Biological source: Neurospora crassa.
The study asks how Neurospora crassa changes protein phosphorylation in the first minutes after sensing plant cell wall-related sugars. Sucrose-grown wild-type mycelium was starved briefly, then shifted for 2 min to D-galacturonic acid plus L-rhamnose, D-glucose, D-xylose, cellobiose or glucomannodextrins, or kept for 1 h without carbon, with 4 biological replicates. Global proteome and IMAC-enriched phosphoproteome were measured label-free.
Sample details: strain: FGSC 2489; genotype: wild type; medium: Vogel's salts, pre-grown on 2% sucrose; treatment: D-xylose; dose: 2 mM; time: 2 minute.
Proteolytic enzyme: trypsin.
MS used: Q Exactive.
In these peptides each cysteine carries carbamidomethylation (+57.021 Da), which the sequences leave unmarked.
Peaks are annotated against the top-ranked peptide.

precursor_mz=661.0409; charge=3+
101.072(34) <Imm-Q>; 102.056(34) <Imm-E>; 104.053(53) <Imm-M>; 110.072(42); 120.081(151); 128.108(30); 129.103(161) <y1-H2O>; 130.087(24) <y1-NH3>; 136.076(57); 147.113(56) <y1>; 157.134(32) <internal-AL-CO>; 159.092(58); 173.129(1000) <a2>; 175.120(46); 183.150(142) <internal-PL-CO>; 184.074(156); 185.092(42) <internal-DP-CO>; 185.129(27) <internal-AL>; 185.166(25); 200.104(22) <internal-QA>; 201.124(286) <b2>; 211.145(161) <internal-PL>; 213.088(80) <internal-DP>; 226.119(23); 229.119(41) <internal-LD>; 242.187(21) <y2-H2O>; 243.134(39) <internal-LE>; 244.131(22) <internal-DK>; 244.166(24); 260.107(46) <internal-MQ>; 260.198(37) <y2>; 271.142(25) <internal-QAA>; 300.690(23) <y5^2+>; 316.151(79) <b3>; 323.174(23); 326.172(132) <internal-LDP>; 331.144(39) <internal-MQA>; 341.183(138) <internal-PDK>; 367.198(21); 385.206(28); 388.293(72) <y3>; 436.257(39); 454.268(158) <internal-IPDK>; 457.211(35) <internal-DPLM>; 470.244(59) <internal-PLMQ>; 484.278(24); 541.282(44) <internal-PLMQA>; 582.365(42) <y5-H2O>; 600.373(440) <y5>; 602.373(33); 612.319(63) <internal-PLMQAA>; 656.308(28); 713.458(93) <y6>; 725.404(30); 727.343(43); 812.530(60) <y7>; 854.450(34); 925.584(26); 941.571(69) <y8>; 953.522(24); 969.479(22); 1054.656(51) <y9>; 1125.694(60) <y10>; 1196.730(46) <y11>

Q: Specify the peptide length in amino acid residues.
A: It contains 18 residues.

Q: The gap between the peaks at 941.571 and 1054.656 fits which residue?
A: The residue mass of leucine or isoleucine (L/I) is 113.084, which matches the gap of 113.085.

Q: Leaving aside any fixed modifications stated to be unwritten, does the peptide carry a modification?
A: None to report.

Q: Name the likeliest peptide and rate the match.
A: SLDPLMQAALEVIPDKLK (99%)

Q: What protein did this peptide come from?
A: guanosine-diphosphatase (NCU03713, Q1K7Y7), residues 175 to 192.

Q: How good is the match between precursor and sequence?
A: The m/z should be 661.0395 in theory, so the error is +2.2 ppm.

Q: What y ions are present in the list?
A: y1, y2, y3, y5, y6, y7, y8, y9, y10 and y11.

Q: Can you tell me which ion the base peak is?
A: At m/z 173.129: a2, corresponding to the first 2 residues (SL), charge 1+, minus CO.